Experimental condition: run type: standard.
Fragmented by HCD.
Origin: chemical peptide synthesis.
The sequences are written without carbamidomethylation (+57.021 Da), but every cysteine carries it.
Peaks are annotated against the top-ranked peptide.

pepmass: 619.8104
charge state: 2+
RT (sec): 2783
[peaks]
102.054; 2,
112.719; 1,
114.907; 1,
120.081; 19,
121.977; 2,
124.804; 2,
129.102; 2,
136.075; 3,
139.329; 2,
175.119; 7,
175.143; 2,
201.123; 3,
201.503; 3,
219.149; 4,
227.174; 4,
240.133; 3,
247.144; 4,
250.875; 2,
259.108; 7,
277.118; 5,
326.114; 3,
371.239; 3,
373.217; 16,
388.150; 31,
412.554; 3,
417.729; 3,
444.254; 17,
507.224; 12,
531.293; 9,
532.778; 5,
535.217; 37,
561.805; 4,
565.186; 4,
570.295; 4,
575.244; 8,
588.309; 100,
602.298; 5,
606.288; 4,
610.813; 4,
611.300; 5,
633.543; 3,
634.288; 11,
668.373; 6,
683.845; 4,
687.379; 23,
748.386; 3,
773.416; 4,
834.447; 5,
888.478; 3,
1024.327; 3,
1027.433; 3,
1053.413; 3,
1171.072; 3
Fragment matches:
y1 +R	175.119
y3 +PT	373.217
y4 +A	444.254
y5 +S	531.293
y6 +G	588.309
y7 +V	687.379
y8 +F	834.447
y8 2+	417.729
y6-H2O	570.295
b2-NH3	259.108
b3-NH3	388.150
b4-NH3	535.217
b5-NH3	634.288
prec-H2O 2+	610.813
prec-NH3 2+	611.300
internal-FV-CO	219.149
internal-FV	247.144
internal-FE	277.118
immonium E	102.054
immonium F	120.081
First choice: QFEFVGSAPTR
Confidence: confident, 99%
Mods: none | Formula: C56H83N15O17 | Precursor error: -2.3 ppm | Bond coverage: 7 of 10 | Measured neutral mass: 1237.606 Da | Order not fixed by the main ion series: Q1-E3, P9-T10